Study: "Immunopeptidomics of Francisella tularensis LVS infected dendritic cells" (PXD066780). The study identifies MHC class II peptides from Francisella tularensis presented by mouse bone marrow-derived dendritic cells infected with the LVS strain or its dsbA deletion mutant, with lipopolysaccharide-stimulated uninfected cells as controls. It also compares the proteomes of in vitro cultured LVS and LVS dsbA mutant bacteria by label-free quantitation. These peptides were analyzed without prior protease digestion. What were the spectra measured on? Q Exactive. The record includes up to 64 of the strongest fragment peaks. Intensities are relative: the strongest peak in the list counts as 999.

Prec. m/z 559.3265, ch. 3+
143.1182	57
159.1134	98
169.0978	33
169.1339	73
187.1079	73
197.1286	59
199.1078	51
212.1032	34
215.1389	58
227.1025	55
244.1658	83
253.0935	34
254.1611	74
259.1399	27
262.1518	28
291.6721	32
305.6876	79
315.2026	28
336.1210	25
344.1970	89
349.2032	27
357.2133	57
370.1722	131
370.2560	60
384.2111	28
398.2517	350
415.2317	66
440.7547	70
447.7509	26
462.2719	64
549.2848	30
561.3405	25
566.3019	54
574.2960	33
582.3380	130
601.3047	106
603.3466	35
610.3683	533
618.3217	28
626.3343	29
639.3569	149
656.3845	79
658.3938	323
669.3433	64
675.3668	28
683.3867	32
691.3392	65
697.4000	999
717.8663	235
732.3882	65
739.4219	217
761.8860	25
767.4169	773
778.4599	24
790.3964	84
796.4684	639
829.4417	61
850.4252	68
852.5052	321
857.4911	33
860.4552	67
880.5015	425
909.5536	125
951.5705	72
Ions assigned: 357.2133 y4, 610.3683 y6, 305.6876 y6(2+), 697.4000 y7, 349.2032 y7(2+), 796.4684 y8, 909.5536 y9, 398.2517 b3, 582.3380 b5, 291.6721 b5(2+), 639.3569 b6, 767.4169 b7, 384.2111 b7(2+), 880.5015 b8, 440.7547 b8(2+), 778.4599 y8-H2O, 370.2560 a3, 739.4219 a7, 852.5052 a8, 159.1134 internal VS-CO, 169.0978 internal PA, 187.1079 internal VS, 254.1611 internal PR, 370.1722 internal QPSG
Putative peptide: RLQPSGQLVSPRPAGL
ID confidence: 0.99
Next best: n/a
Modifications: none
Elemental formula: C73H126N24O21
Calculated monoisotopic mass: 1674.9529 Da
Error: +2.8 ppm
Share of listed intensity explained: 69%
Protein match: Matrix metalloproteinase-25 (Mmp25, Q3U435)